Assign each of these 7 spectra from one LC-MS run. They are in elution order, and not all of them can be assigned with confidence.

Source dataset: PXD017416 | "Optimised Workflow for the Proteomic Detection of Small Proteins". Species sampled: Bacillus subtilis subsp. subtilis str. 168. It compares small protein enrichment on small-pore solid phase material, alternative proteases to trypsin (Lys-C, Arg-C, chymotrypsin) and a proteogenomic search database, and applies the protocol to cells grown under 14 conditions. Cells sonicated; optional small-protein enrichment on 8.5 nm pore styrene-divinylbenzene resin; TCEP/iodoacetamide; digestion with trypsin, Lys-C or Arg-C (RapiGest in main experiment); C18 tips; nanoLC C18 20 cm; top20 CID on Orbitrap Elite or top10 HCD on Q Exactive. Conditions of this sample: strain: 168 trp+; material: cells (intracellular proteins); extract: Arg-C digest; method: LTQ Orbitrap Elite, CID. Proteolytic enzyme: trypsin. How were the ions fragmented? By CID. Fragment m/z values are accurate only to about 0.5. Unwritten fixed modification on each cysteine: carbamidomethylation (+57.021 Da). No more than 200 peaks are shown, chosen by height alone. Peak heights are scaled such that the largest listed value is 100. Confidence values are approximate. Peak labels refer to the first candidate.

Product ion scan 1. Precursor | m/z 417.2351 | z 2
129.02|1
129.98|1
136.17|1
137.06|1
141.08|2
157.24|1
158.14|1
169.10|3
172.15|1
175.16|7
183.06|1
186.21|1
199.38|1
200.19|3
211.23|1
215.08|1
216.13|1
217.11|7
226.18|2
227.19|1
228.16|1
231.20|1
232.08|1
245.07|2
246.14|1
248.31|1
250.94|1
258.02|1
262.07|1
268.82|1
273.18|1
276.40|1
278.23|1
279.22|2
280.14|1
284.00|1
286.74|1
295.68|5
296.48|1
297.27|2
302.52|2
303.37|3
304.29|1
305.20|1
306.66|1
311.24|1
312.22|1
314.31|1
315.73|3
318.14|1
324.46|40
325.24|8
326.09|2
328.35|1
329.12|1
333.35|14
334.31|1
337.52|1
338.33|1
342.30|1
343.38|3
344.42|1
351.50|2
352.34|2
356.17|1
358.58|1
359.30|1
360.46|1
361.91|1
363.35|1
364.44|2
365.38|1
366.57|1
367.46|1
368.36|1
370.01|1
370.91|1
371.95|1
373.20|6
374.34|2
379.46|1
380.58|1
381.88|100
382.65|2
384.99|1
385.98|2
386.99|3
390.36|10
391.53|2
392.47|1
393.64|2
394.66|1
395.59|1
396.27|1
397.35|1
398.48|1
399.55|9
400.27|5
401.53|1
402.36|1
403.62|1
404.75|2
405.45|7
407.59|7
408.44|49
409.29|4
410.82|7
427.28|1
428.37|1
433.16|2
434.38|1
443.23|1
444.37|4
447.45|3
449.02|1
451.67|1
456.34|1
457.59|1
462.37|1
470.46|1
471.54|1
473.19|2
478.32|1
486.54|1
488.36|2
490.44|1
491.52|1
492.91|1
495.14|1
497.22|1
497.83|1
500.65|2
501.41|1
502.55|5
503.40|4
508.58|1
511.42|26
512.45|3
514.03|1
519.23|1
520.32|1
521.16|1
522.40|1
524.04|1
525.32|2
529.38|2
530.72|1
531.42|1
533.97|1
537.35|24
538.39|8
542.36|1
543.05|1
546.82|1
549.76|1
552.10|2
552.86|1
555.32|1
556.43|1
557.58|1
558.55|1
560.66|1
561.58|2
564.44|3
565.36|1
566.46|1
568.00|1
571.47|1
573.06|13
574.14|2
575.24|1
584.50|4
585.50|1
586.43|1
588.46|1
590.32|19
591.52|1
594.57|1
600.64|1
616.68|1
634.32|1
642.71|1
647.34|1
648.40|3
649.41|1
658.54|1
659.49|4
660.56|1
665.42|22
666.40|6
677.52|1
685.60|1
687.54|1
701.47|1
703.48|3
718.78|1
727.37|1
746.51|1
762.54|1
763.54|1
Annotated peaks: {"175.16": "y1 +R", "303.37": "y2 +K", "390.36": "y3 +S", "537.35": "y4 +F", "665.42": "y5 +Q", "333.35": "y5 2+", "381.88": "y6 2+ +P", "169.10": "b2 +AP", "444.37": "b4 +QF", "659.49": "b6 +SK", "648.40": "y5-NH3", "324.46": "y5-H2O 2+", "279.22": "b3-H2O", "141.08": "a2", "408.44": "precursor-H2O 2+", "391.53": "y3 isotope", "538.39": "y4 isotope", "649.41": "y5-NH3 isotope", "660.56": "b6 isotope", "666.40": "y5 isotope"}
Candidates, best first:
1) APQFSKR: 0.90
Error: +0.1 ppm
Protein match: Small ribosomal subunit protein uS9 (rpsI, P21470)

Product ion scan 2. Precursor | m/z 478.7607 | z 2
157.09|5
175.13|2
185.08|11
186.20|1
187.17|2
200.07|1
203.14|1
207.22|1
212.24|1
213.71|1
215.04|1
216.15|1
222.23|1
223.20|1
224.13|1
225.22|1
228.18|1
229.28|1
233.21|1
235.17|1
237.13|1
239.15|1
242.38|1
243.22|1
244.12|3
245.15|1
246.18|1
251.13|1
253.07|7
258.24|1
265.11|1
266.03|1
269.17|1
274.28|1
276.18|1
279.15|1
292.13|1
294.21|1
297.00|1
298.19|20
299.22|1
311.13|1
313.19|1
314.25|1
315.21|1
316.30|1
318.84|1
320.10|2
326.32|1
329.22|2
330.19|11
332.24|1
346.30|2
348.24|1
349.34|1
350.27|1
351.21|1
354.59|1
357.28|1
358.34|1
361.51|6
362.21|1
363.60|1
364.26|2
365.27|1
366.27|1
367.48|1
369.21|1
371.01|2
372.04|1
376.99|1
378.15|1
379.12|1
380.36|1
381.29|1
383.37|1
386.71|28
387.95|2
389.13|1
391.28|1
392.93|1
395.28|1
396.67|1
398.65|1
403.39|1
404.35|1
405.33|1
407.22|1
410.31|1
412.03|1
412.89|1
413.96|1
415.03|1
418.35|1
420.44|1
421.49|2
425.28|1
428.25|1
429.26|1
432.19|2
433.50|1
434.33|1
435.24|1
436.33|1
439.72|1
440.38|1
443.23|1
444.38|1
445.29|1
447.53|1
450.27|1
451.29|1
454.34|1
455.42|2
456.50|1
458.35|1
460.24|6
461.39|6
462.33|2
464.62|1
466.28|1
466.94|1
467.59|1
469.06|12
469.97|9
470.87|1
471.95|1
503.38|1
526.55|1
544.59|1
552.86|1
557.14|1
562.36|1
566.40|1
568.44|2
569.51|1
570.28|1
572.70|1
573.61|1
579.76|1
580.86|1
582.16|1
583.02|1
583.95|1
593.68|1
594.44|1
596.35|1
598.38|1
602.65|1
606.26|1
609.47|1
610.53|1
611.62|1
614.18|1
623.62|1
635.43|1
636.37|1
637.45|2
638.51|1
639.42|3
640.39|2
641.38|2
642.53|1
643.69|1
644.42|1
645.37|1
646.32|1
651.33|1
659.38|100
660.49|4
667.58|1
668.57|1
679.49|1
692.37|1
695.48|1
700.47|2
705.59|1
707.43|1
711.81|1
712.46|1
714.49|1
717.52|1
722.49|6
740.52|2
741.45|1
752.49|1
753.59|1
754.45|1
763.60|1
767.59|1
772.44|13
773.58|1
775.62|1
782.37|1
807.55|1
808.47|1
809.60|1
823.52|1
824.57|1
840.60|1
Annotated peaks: -
Candidates, best first: unassigned

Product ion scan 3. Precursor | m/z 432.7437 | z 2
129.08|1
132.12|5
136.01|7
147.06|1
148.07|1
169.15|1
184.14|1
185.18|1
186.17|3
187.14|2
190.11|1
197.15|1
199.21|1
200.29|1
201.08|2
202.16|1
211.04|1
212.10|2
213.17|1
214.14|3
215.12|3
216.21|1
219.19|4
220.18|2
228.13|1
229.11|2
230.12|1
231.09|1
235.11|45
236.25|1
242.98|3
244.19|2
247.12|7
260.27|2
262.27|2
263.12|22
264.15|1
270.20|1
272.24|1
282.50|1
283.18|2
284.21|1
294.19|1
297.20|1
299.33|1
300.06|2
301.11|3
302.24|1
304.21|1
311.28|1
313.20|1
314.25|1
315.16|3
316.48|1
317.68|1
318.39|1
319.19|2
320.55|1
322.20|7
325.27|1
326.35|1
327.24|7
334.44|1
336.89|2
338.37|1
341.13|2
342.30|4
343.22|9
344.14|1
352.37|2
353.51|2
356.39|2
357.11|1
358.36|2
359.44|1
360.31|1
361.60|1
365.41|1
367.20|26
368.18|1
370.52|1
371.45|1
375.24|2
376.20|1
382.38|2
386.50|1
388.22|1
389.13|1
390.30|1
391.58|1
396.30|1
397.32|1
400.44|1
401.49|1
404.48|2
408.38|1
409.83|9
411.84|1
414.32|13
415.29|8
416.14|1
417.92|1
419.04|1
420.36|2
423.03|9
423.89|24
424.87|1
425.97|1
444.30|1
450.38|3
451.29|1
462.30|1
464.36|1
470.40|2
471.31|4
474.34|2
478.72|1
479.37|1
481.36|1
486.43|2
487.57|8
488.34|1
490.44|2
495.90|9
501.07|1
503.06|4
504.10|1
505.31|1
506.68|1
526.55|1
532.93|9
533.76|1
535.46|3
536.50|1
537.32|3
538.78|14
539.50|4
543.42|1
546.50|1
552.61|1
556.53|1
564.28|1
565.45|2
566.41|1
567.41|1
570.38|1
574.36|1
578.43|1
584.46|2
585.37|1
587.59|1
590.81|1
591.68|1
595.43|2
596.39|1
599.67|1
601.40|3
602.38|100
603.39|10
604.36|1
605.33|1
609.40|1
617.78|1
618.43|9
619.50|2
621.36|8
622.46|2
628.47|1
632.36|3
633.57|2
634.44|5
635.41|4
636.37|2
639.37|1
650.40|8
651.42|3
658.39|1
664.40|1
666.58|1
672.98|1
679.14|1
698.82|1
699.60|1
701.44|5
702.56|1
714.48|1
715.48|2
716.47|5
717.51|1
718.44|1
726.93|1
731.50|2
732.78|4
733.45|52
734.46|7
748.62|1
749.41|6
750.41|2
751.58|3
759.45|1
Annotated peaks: {"132.12": "y1 +I", "247.12": "y2 +D", "602.38": "y5 +KNL", "701.44": "y6 +V", "263.12": "b2 +YV", "618.43": "b5 +KNL", "733.45": "b6 +D", "367.20": "b6 2+", "343.22": "y3-NH3", "601.40": "b5-NH3", "715.48": "b6-H2O", "716.47": "b6-NH3", "235.11": "a2", "423.89": "precursor-H2O 2+", "603.39": "y5 isotope", "619.50": "b5 isotope", "702.56": "y6 isotope", "717.51": "b6-NH3 isotope", "734.46": "b6 isotope"}
Candidates, best first:
1) YVKNLDI: 0.70

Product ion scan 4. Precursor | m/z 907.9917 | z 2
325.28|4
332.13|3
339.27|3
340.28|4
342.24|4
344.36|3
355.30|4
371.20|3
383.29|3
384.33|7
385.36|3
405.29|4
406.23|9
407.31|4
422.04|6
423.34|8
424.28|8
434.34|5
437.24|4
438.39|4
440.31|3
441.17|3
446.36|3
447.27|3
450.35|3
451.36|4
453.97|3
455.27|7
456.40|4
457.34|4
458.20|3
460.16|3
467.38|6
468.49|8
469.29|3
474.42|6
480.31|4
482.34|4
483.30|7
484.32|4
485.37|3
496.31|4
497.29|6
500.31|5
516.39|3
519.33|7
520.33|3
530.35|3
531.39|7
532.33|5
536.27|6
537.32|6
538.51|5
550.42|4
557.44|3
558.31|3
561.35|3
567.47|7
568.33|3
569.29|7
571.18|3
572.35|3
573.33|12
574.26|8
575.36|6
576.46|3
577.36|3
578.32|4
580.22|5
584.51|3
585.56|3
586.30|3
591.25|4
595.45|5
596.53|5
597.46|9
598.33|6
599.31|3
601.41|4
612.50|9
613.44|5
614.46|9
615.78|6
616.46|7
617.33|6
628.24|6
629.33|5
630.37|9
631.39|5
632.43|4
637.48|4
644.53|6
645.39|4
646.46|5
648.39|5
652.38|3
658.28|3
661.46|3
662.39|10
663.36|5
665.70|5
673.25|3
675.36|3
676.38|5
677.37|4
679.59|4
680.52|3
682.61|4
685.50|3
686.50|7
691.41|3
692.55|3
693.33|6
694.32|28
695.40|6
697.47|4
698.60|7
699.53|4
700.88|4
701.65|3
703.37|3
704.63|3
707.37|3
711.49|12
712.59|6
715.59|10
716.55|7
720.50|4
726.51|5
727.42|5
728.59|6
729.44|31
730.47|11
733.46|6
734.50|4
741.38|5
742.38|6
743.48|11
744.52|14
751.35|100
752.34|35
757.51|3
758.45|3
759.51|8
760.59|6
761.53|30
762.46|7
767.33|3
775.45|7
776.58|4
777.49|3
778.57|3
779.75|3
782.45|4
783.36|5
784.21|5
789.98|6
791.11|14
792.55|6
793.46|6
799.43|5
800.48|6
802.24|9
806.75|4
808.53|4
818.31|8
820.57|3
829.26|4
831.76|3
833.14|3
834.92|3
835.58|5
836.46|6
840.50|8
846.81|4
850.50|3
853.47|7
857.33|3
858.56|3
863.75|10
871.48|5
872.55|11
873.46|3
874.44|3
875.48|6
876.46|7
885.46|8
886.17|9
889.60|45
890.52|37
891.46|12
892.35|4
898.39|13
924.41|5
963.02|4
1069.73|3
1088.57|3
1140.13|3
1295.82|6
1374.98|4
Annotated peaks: -
Candidates, best first: no reliable match

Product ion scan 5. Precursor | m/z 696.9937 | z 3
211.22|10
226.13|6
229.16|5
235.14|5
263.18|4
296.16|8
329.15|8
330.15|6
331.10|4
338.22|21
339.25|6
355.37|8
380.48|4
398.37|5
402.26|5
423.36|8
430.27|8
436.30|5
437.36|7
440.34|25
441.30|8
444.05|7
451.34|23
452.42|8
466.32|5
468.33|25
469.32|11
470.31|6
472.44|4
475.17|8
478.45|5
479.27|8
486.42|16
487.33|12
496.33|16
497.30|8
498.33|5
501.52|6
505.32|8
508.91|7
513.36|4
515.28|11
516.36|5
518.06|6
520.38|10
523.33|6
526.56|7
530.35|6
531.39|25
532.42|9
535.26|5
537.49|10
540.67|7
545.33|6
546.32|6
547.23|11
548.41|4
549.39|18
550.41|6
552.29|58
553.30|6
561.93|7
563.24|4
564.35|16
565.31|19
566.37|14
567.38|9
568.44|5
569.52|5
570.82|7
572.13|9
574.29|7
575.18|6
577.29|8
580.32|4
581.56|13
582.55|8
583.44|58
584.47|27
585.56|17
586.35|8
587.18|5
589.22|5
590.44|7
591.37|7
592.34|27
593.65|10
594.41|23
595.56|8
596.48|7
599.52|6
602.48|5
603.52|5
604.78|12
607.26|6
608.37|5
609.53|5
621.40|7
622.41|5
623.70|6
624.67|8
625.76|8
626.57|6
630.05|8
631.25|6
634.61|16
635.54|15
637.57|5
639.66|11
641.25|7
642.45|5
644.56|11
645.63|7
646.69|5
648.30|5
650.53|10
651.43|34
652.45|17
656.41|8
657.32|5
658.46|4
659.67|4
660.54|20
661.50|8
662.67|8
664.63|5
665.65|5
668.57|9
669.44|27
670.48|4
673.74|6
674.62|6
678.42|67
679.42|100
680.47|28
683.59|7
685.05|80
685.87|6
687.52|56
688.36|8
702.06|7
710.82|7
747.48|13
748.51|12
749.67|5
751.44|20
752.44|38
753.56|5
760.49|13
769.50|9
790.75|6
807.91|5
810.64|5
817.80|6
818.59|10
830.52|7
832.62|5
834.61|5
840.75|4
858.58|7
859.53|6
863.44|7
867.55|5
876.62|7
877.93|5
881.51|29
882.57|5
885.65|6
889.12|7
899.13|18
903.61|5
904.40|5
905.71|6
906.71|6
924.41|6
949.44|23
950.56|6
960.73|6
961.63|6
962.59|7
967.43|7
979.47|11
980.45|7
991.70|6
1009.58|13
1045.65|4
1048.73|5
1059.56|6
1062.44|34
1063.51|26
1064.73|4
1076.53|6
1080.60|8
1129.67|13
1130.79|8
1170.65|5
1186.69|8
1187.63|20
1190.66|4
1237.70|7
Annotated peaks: {"338.22": "y2 +YR", "437.36": "y3 +V", "552.29": "y4 +D", "651.43": "y5 +V", "752.44": "y6 +T", "881.51": "y7 +E", "1009.58": "y8 +Q", "505.32": "y8 2+", "1237.70": "y10 +DI", "899.13": "y15 2+", "967.43": "b8", "1080.60": "b9 +I", "604.78": "b10 2+ +Q", "669.44": "b11 2+ +E", "769.50": "b13 2+ +TV", "760.49": "b13-H2O 2+", "553.30": "y4 isotope", "652.45": "y5 isotope", "753.56": "y6 isotope", "882.57": "y7 isotope"}
Candidates, best first:
1) EYSKEQSDIQETVDVYR: 0.99
Error: -2.6 ppm
Protein match: Peptide chain release factor 1 (prfA, P45872)

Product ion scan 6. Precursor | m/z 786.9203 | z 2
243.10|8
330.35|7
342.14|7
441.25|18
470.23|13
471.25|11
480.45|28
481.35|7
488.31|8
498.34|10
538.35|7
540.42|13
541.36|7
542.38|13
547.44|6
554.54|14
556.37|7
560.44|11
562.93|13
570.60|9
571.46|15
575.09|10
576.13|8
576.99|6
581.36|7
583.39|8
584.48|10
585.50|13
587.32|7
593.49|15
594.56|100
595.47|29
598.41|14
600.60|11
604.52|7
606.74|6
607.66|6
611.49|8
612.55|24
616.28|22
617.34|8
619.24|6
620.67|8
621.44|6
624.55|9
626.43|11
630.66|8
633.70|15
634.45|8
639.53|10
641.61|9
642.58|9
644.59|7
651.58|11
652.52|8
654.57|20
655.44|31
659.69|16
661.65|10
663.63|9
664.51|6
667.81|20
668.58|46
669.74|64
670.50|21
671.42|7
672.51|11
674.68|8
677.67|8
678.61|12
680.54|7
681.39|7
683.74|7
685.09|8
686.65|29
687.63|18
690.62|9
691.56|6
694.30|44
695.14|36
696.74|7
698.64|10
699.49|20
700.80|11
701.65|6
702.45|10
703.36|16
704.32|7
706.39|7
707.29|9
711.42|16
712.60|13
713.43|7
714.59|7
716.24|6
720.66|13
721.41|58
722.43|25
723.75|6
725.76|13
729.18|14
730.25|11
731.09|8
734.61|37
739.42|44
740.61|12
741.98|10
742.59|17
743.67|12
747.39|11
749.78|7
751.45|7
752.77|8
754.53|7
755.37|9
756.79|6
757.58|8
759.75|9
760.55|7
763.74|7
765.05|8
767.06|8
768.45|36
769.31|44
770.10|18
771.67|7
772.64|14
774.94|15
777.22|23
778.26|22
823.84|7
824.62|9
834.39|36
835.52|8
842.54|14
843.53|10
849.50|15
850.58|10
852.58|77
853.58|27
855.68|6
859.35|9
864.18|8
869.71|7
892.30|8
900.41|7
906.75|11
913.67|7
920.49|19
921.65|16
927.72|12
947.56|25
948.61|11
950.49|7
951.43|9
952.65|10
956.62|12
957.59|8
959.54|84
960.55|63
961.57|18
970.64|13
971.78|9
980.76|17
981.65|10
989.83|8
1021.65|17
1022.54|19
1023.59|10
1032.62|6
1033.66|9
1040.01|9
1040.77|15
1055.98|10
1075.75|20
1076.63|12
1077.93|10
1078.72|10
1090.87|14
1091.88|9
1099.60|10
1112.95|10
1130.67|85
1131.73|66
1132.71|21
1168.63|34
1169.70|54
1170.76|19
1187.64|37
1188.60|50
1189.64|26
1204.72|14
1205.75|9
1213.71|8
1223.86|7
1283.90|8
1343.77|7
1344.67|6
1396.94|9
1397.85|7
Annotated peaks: {"721.41": "y6", "834.39": "y7 +L", "947.56": "y8 +L", "1075.75": "y9 +K", "1204.72": "y10 +E", "498.34": "b5", "626.43": "b6 +K", "739.42": "b7 +L", "852.58": "b8 +L", "980.76": "b9 +K", "1223.86": "b11 +QD", "734.61": "b13 2+ +DE", "470.23": "a5", "598.41": "a6", "740.61": "b7 isotope", "853.58": "b8 isotope", "948.61": "y8 isotope", "981.65": "b9 isotope", "1076.63": "y9 isotope"}
Candidates, best first:
1) LAALEKLLKQDDES: 0.99
Error: -9.3 ppm
Protein match: Uncharacterized protein YlbN (ylbN, O34445)

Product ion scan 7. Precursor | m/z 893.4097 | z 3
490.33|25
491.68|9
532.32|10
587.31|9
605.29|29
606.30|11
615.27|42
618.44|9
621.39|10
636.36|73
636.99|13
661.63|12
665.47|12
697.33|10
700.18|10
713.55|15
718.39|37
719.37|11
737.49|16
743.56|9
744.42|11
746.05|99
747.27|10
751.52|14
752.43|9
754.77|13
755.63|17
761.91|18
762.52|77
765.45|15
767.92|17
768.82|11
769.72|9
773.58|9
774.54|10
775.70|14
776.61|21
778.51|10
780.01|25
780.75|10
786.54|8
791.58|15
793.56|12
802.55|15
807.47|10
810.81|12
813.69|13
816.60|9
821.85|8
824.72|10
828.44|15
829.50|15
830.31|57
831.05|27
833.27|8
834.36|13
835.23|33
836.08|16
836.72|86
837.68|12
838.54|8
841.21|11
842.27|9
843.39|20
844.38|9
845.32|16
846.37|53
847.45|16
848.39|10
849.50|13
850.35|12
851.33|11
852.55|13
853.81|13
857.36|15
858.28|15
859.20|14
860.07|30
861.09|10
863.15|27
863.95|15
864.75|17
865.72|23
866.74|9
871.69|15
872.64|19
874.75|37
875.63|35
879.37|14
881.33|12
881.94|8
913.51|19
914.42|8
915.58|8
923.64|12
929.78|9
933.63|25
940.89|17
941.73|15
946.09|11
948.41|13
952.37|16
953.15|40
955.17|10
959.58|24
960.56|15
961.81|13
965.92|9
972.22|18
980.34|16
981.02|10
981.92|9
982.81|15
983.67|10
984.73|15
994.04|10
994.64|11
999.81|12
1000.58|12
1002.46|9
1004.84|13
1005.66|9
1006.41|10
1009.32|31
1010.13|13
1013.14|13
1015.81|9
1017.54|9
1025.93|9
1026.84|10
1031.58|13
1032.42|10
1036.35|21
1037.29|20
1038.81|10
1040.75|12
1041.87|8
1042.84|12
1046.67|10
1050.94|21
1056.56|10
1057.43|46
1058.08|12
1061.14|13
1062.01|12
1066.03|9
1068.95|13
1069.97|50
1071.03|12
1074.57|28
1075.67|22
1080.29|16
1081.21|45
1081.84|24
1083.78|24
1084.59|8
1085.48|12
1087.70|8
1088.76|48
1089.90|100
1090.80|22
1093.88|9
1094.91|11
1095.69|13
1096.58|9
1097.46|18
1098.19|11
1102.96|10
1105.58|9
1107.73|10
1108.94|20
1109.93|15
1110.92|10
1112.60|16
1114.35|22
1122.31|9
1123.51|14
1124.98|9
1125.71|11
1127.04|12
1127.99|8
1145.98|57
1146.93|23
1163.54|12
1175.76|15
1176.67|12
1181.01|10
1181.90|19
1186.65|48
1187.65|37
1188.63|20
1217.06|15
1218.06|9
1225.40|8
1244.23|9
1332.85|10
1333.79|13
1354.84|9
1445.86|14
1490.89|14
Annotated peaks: -
Candidates, best first: unassigned